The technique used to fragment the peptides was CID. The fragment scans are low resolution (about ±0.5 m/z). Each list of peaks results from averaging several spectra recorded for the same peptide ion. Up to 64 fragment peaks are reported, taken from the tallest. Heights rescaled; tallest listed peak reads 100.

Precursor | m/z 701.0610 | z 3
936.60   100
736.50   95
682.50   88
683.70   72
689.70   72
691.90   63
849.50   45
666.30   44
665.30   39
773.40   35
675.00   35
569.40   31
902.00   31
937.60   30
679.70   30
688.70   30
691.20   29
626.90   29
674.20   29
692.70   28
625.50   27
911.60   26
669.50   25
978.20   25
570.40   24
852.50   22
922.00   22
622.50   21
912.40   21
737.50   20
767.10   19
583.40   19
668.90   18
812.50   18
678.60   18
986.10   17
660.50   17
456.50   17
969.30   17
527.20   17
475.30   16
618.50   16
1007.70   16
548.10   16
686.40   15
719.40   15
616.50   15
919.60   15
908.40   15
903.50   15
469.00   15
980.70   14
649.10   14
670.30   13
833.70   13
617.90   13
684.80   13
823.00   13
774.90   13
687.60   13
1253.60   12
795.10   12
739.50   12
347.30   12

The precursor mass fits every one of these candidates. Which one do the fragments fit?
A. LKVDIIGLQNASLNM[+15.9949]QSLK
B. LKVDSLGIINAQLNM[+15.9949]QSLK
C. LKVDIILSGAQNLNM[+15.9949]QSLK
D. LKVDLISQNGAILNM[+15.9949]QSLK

Option: A; peptide: LKVDIIGLQNASLNM[+15.9949]QSLK. b and y ions matched to peaks: 22 for A, 11 for B, 14 for C and 14 for D.

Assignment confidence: 99%
Ion assignments: y3 = 347.30, y4 = 475.30, y5 = 622.50, y6 = 736.50, y7 = 849.50, y8 = 936.60, y8 2+ = 469.00, y9 = 1007.70, y11 2+ = 625.50, y14 2+ = 767.10, b5 = 569.40, b6 = 682.50, b7 = 739.50, b8 = 852.50, b9 = 980.70, b10 2+ = 548.10, b11 2+ = 583.40, b12 2+ = 626.90, b18 2+ = 978.20, y6-NH3 = 719.40, b12-H2O 2+ = 617.90, y6 M+1 = 737.50, y8 M+1 = 937.60